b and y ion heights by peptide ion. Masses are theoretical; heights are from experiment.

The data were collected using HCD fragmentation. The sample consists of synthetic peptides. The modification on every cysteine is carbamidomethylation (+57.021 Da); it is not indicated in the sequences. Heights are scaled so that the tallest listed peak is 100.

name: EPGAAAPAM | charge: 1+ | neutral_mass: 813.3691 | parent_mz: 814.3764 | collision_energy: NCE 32
150.058: 5% <y1>
221.095: 12% <y2>
227.103: 3% <b2>
318.148: 100% <y3>
355.161: 8% <b4>
389.185: 26% <y4>
426.198: 28% <b5>
497.235: 55% <b6>
594.288: 4% <b7>

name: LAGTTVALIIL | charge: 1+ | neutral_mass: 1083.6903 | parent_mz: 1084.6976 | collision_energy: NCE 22
543.314: 8% <b6>
614.351: 14% <b7>
727.435: 53% <b8>
840.519: 100% <b9>
953.603: 73% <b10>

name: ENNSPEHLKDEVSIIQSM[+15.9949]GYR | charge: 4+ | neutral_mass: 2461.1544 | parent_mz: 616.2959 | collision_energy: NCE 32
175.119: 14% <y1>
244.093: 15% <b2>
271.623: 3% <y4(2+)>
315.139: 8% <y5(2+)>
338.182: 5% <y2>
358.136: 4% <b3>
379.169: 6% <y6(2+)>
395.204: 41% <y3>
435.711: 9% <y7(2+)>
445.168: 7% <b4>
542.239: 19% <y4>
552.287: 2% <y14(3+)>
582.768: 2% <b10(2+)>
629.271: 100% <y5>
647.289: 8% <b11(2+)>
696.823: 7% <b12(2+)>
757.330: 92% <y6>
771.385: 5% <y13(2+)>
796.881: 14% <b14(2+)>
870.414: 21% <y7>
921.406: 7% <b8>
983.498: 2% <y8>
1049.501: 3% <b9>
1070.530: 2% <y9>
1293.571: 2% <b11>

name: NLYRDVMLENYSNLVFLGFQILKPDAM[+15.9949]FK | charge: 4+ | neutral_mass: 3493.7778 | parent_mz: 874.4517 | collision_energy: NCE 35
147.113: 31% <y1>
228.134: 41% <b2>
294.181: 27% <y2>
391.198: 10% <b3>
503.263: 8% <b8(2+)>
512.254: 21% <y4>
567.784: 13% <b9(2+)>
662.326: 21% <b5>
705.876: 37% <y12(2+)>
706.337: 43% <b11(2+)>
724.333: 81% <y6>
761.394: 51% <b6>
762.418: 48% <y13(2+)>
835.952: 50% <y14(2+)>
852.428: 50% <y7>
868.457: 15% <y22(3+)>
885.487: 48% <y15(2+)>
892.435: 100% <b7>
965.512: 42% <y8>
1005.519: 60% <b8>
1078.597: 25% <y9>
1134.561: 58% <b9>
1206.655: 21% <y10>
1248.604: 46% <b10>
1410.745: 16% <y12>

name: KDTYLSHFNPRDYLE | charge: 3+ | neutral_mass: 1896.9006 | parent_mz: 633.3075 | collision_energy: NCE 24
148.060: 58% <y1>
244.129: 8% <b2>
261.145: 11% <y2>
396.698: 3% <y6(2+)>
423.211: 29% <b7(2+)>
424.208: 7% <y3>
496.745: 16% <b8(2+)>
527.254: 6% <y8(2+)>
553.767: 29% <b9(2+)>
595.783: 7% <y9(2+)>
621.324: 3% <b5>
639.299: 13% <y10(2+)>
680.344: 3% <b11(2+)>
695.841: 8% <y11(2+)>
708.356: 8% <b6>
737.857: 16% <b12(2+)>
777.373: 9% <y12(2+)>
792.389: 31% <y6>
819.389: 18% <b13(2+)>
827.897: 37% <y13(2+)>
845.415: 11% <b7>
875.931: 52% <b14(2+)>
885.410: 100% <y14(2+)>
906.432: 29% <y7>
1053.500: 19% <y8>

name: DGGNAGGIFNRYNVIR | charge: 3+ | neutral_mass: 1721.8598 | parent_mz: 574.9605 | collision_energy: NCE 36
173.056: 18% <b2>
175.119: 24% <y1>
230.077: 9% <b3>
288.203: 3% <y2>
344.120: 5% <b4>
387.271: 1% <y3>
410.743: 1% <y6(2+)>
415.157: 4% <b5>
467.764: 5% <y7(2+)>
501.314: 4% <y4>
541.299: 26% <y8(2+)>
597.841: 10% <y9(2+)>
626.352: 31% <y10(2+)>
654.862: 100% <y11(2+)>
664.378: 7% <y5>
690.381: 52% <y12(2+)>
747.402: 14% <y13(2+)>
775.913: 14% <y14(2+)>
804.424: 3% <y15(2+)>

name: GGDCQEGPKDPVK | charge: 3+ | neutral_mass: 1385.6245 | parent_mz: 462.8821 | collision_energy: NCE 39
115.050: 42% <b2>
147.113: 76% <y1>
230.077: 13% <b3>
246.181: 20% <y2>
342.208: 1% <y6(2+)>
343.234: 100% <y3>
370.719: 6% <y7(2+)>
435.240: 2% <y8(2+)>
458.261: 11% <y4>
499.269: 1% <y9(2+)>
579.285: 5% <y10(2+)>
586.356: 2% <y5>
636.798: 1% <y11(2+)>
683.409: 8% <y6>
740.430: 19% <y7>
869.473: 8% <y8>

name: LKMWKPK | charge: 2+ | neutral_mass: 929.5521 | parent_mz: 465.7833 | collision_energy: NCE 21
147.113: 1% <y1>
242.186: 43% <b2>
244.166: 11% <y2>
344.204: 1% <b5(2+)>
345.194: 2% <y5(2+)>
372.261: 5% <y3>
373.227: 10% <b3>
392.731: 1% <b6(2+)>
409.241: 34% <y6(2+)>
558.340: 20% <y4>
687.401: 5% <b5>
689.380: 100% <y5>
784.454: 1% <b6>
817.475: 4% <y6>

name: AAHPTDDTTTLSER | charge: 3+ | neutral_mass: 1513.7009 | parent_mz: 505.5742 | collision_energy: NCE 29
143.081: 2% <b2>
175.119: 18% <y1>
280.140: 49% <b3>
303.166: 5% <y5(2+)>
304.162: 3% <y2>
353.690: 2% <y6(2+)>
354.651: 3% <b7(2+)>
391.194: 94% <y3>
405.175: 6% <b8(2+)>
504.278: 79% <y4>
593.268: 9% <b6>
605.325: 100% <y5>
618.291: 10% <y11(2+)>
706.373: 28% <y6>
708.295: 32% <b7>
809.342: 21% <b8>
910.390: 3% <b9>
1011.438: 6% <b10>